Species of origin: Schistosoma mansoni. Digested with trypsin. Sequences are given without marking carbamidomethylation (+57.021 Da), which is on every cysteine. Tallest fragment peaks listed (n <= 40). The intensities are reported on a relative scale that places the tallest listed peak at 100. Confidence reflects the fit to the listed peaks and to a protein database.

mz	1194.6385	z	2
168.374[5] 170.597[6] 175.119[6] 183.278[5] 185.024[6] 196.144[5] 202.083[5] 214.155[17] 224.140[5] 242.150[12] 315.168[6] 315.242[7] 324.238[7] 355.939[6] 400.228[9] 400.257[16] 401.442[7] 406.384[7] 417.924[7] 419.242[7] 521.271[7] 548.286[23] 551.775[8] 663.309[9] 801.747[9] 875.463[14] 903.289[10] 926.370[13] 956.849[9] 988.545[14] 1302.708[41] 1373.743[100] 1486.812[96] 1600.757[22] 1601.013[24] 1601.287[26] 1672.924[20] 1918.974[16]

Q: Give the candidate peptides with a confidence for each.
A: QIINSCSVIASNILLVDEIMR [99%]

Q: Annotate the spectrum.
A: 175.119 y1 | 419.242 y3 | 548.286 y4 | 663.309 y5 | 875.463 y7 | 988.545 y8 | 1302.708 y11 | 1373.743 y12 | 1486.812 y13 | 1672.924 y15 | 242.150 b2 | 224.140 b2-H2O | 214.155 a2 | 202.083 int. NS | 315.168 int. INS